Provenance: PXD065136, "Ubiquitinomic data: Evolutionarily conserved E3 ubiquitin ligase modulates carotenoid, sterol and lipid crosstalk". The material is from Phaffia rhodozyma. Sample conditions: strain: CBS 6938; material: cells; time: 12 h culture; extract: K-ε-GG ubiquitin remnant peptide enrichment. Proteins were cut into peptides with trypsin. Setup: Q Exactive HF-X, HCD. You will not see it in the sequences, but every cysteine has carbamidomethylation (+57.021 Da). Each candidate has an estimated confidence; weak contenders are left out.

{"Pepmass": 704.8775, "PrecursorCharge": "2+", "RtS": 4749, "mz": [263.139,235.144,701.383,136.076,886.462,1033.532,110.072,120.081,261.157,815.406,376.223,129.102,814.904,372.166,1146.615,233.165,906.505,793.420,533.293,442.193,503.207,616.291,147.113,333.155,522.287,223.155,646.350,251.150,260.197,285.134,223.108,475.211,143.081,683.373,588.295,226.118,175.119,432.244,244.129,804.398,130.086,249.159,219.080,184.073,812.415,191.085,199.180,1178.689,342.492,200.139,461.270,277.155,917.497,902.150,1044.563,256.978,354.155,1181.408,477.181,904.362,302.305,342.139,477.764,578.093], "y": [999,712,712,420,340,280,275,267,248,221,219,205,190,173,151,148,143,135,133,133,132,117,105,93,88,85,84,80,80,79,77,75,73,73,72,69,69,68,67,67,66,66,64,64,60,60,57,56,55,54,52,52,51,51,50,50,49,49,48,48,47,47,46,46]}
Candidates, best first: {"VYLFGQPATGDLK": "99%"}
PTMs: none; Calculated monoisotopic mass: 1407.7398 Da; Mass error: +0.4 ppm; Bond coverage: 8 of 12; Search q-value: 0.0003; Residues the ladder does not order: V1-Y2, G5-Q6, P7-A8, G10-D11
Peak identities: 147.113 [y1], 260.197 [y2], 432.244 [y4], 533.293 [y5], 701.383 [y7], 886.462 [y9], 1033.532 [y10], 1146.615 [y11], 263.139 [b2], 376.223 [b3], 129.102 [y1-H2O], 130.086 [y1-NH3], 683.373 [y7-H2O], 812.415 [y8-NH3], 235.144 [a2], 226.118 [QP internal], 233.165 [LF-CO internal], 249.159 [YL-CO internal], 261.157 [LF internal], 277.155 [YL internal], 333.155 [FGQ internal], 442.193 [PATGD internal], 120.081 [imm. F], 136.076 [imm. Y]